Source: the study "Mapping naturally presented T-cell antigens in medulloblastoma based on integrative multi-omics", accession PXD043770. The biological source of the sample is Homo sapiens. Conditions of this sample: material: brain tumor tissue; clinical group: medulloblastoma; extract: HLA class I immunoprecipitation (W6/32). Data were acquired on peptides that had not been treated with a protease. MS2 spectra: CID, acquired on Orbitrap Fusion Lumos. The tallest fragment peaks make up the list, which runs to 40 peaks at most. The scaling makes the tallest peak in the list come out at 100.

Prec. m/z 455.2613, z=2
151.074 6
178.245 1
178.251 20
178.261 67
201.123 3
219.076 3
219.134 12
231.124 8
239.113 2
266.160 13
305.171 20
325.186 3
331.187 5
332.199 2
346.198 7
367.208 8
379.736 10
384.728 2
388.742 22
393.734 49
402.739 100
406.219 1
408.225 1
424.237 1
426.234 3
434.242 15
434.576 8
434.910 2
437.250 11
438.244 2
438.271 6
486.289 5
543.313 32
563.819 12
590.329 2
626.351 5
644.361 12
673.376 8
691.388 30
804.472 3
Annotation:
219.134,y(2)
486.289,y(5)
543.313,y(6)
644.361,y(7)
266.160,b(2)
367.208,b(3)
691.388,b(7)
346.198,b(7)++
804.472,b(8)
402.739,b(8)++
201.123,y(2)-H2O
626.351,y(7)-H2O
406.219,b(4)-H2O
673.376,b(7)-H2O
393.734,b(8)-H2O++
239.113,int HT
325.186,int GPGI
ID: KHTGPGILS (65%); KHTGPGLLS (35%)
These differ only by I and L, which have the same mass.